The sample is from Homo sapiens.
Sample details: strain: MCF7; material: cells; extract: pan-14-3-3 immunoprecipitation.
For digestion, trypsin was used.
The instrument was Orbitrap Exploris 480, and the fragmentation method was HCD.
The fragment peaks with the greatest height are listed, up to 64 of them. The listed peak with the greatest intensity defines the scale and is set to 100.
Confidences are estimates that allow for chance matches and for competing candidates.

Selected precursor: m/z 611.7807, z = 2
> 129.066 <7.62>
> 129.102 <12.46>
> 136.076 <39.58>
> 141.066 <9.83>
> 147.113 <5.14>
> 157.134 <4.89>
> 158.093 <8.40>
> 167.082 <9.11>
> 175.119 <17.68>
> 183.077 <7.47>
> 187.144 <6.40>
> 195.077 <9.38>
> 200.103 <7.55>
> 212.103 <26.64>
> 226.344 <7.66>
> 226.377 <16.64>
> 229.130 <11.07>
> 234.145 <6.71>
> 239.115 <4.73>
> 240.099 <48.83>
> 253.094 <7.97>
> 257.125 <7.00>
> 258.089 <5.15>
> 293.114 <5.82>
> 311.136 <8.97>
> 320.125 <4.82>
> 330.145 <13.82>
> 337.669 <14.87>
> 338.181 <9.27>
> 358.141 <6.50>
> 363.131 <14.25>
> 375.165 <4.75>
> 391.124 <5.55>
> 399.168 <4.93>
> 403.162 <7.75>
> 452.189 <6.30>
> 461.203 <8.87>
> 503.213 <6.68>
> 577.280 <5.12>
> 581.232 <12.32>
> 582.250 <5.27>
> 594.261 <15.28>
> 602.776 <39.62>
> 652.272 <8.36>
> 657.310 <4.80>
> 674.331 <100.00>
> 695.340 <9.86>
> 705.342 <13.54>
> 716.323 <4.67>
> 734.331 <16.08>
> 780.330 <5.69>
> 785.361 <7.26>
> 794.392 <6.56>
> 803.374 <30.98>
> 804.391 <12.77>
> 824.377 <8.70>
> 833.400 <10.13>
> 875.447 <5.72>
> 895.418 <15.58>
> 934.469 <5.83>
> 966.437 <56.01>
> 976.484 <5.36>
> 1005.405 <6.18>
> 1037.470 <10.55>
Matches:
  (+57.02)-QAYEPC(+57.02)LER | 0.60
Neutral mass: 1221.547 Da
Explained peaks: y1 = 175.119; y4 = 577.280; y5 = 674.331; y5²⁺ = 337.669; y6 = 803.374; y7 = 966.437; y8 = 1037.470; b2 = 257.125; y5-NH3 = 657.310; y6-H2O = 785.361; b2-H2O = 239.115; b2-NH3 = 240.099; b3-NH3 = 403.162; a1 = 158.093; a2 = 229.130; precursor-H2O²⁺ = 602.776; int YE = 293.114; int AYEP = 461.203; imm Y = 136.076